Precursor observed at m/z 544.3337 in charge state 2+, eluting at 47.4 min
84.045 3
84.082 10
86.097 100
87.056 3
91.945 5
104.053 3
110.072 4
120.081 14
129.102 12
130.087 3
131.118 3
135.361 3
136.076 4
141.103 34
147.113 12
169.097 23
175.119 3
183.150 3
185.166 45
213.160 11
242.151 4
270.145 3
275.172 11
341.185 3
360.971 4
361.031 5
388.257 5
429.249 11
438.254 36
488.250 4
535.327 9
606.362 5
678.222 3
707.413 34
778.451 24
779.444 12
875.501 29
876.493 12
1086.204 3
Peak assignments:
- y1 +K, 147.113
- y3 +GA, 275.172
- y4 +L, 388.257
- y5 +F, 535.327
- y6 +A, 606.362
- y7 +T, 707.413
- y8 +A, 778.451
- y9 +P, 875.501
- y9++, 438.254
- b2 +VL, 213.160
- y1-H2O, 129.102
- y1-NH3, 130.087
- y9-H2O++, 429.249
- a2, 185.166
- internal PA-CO, 141.103
- internal PA, 169.097
- internal LGA, 242.151
- internal PAT, 270.145
- internal PATA, 341.185
- internal PATAF, 488.250
- immonium K-NH3, 84.082
- immonium L/I, 86.097
- immonium F, 120.081
Call: VLPATAFLGAK (confidence 99%)
Mods: none
Chemical formula: C52H86N12O13
Calculated mass: 1086.6437 Da
Error: +8.4 ppm
Share of listed intensity explained: 86%
Backbone bonds with an ion: 8 of 10
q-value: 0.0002
Protein: NAD-dependent epimerase/dehydratase family protein (DDB_G0276473, Q86HU8)
Protein's organism: Dictyostelium discoideum
Observed mass: 1086.653 Da
Residues the ladder does not order: V1-L2, G9-A10

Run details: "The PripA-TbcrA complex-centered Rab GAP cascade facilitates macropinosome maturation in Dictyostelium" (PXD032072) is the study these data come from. The sample was sourced from Dictyostelium discoideum. The study identifies the PripA-TbcrA complex acting as a Rab GAP cascade during macropinosome maturation in Dictyostelium. Proteins bound to PripA-GFP were pulled down with anti-GFP beads, separated by SDS-PAGE, and each lane was cut into three slices for LC-MS/MS. Digestion enzyme: trypsin. The mass spectrometer used was Q Exactive, with HCD as the fragmentation method.